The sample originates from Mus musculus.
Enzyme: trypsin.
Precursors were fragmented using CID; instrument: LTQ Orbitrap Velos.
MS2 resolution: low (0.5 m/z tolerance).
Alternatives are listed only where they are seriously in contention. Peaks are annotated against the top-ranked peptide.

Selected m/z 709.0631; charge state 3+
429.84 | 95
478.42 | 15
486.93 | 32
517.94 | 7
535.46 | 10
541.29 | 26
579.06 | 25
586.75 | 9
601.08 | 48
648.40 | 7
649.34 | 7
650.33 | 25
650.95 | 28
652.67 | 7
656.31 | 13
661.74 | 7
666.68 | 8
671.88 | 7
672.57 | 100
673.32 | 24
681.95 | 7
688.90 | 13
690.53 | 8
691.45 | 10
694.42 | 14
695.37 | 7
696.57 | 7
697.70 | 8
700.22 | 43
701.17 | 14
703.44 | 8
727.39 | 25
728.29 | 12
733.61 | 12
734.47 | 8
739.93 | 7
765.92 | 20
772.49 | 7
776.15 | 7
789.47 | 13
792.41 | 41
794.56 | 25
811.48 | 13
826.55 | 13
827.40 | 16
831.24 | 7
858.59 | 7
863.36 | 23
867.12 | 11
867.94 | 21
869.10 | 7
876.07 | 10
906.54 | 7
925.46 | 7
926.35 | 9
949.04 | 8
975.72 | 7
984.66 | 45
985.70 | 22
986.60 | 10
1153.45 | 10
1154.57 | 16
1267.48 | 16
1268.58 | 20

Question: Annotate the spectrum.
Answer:
429.84 b4^2
486.93 b5^2
535.46 b6^2
601.08 b7^2
650.33 b8^2
700.22 b9^2
703.44 prec-H2O^3
727.39 y5
728.29 y5+i
826.55 y6
858.59 b4
925.46 y7
1153.45 y9
1267.48 y10

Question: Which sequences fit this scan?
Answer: [+229.1629]-GVK[+229.1629]DNPMVVPLC[+125.0477]NR, probability 99%

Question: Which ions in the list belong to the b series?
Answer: b4, b5, b6, b7, b8 and b9.